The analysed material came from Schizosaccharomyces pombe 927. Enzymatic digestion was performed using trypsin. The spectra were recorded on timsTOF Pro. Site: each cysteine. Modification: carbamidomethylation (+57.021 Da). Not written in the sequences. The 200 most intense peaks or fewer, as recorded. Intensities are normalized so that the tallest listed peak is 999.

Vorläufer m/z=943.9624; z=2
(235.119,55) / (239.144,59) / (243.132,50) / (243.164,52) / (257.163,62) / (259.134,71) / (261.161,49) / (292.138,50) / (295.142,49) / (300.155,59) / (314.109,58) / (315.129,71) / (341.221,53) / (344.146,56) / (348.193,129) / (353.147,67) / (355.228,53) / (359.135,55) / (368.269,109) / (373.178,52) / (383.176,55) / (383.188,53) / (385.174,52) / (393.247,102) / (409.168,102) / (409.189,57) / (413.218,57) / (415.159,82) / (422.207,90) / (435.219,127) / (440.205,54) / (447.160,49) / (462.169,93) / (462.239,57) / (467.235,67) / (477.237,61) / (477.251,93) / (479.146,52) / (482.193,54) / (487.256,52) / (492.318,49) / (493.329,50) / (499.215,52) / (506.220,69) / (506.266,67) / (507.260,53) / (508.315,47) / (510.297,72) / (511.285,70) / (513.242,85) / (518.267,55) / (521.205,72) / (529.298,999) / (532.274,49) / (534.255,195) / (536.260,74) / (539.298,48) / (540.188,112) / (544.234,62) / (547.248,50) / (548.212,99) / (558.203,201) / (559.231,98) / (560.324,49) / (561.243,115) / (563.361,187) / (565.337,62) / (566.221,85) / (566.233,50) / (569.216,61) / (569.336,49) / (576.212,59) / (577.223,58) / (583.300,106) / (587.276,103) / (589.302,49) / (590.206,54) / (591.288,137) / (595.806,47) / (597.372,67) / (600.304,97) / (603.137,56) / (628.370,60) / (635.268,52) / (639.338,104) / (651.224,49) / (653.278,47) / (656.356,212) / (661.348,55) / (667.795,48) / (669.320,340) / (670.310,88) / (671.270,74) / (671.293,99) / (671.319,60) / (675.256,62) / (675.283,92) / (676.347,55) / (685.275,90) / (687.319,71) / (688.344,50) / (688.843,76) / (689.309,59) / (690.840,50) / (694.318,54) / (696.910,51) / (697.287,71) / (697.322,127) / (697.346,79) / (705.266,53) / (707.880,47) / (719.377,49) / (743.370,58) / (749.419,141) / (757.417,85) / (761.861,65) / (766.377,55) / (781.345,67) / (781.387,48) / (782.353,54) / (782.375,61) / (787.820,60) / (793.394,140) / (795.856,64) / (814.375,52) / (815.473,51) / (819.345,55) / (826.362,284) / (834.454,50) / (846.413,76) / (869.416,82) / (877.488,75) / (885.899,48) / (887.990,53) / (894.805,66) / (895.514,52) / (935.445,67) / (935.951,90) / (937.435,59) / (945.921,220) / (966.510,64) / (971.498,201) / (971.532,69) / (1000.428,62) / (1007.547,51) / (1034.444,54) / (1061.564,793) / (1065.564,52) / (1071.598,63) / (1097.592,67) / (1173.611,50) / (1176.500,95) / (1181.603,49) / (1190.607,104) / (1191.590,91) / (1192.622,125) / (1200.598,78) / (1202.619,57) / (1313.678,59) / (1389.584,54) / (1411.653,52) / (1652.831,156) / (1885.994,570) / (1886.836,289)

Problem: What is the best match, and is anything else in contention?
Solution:
#1 SFIEGYEPSQADAVVFK - secure, 99%

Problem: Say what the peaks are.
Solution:
- y3, 393.247
- y4, 492.318
- y5, 563.361
- y7, 749.419
- y8, 877.488
- y10, 1061.564
- y11, 1190.607
- y11(2+), 595.806
- y15, 1652.831
- b3, 348.193
- b4, 477.237
- b5, 534.255
- b6, 697.322
- b7, 826.362
- y6-NH3, 661.348
- y13-NH3(2+), 697.346
- y14-NH3(2+), 761.861
- a5, 506.266
- parent-NH3(2+), 935.445
- int(IEG), 300.155
- int(QAD), 315.129
- int(PSQAD), 499.215
- parent-NH3(2+)+i, 935.951
Likely co-fragmented peptide: ETEDTIEVDVEVPGIDK [z=2] - y5 529.298, b5 576.212, y6 628.370, y7 757.417